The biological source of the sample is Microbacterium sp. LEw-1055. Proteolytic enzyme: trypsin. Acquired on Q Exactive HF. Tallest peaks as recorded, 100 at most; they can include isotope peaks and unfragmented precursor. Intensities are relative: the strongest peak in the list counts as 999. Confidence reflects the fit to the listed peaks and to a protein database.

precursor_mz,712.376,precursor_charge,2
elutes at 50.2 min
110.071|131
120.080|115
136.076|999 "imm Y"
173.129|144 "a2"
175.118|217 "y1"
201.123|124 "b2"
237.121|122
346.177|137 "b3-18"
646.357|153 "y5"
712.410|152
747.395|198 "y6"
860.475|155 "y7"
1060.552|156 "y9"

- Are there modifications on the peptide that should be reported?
  None.

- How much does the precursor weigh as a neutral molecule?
  1422.737 Da [(m/z − 1.00728) × 2].

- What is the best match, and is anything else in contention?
  - VTYAELTDEVKR | 99%

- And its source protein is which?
  Acetyl-coenzyme A synthetase (acs, A0A2T7WPP7, Microbacterium testaceum), residues 109 to 120; the same sequence is also encoded elsewhere (other genes: 1).

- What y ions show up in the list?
  y1, y5, y6, y7 and y9.

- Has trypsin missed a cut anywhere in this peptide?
  Yes, 1; the enzyme did not cut after K11.